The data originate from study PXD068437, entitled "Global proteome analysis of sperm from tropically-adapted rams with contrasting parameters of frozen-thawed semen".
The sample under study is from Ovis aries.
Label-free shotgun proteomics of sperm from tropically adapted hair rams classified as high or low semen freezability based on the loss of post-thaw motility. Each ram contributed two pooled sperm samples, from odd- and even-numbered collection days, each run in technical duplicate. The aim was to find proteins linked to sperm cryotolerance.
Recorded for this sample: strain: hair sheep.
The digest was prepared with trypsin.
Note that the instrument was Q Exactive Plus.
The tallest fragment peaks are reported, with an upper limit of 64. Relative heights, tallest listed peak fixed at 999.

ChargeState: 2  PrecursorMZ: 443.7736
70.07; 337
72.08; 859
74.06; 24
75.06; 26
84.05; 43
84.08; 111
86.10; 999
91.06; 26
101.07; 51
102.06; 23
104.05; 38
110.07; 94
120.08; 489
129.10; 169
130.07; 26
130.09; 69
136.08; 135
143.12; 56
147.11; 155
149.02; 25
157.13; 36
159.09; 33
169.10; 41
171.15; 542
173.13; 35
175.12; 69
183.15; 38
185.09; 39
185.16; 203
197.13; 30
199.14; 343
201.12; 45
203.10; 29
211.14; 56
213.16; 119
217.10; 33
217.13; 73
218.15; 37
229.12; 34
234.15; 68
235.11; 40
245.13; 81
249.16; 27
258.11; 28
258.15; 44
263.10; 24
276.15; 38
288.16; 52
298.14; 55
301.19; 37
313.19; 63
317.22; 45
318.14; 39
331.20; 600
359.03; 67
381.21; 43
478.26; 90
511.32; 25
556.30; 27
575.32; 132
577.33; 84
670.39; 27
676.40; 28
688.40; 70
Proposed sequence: VVLPFPSK
Match probability: 0.99
Modified residues: none
Molecular formula: C44H71N9O10
Calculated mass: 885.5324 Da
Backbone bonds with an ion: 6 of 7
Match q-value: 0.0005
Organism: Ovis aries
Specificity: one end was not made by the enzyme
Peak assignments: immonium P at 70.07, immonium V at 72.08, immonium K-NH3 at 84.08, immonium L/I at 86.10, immonium F at 120.08, y1-H2O+ at 129.10, y1-NH3+ at 130.09, y1+ at 147.11, a2+ at 171.15, LP-CO internal at 183.15, PS internal at 185.09, VL-CO internal at 185.16, b2+ at 199.14, LP internal at 211.14, VL internal at 213.16, PF-CO internal at 217.13, y2+ at 234.15, PF internal at 245.13, y5++ at 288.16, y3-H2O+ at 313.19, y3+ at 331.20, y4+ at 478.26, y5+ at 575.32, y6-H2O+ at 670.39, y6+ at 688.40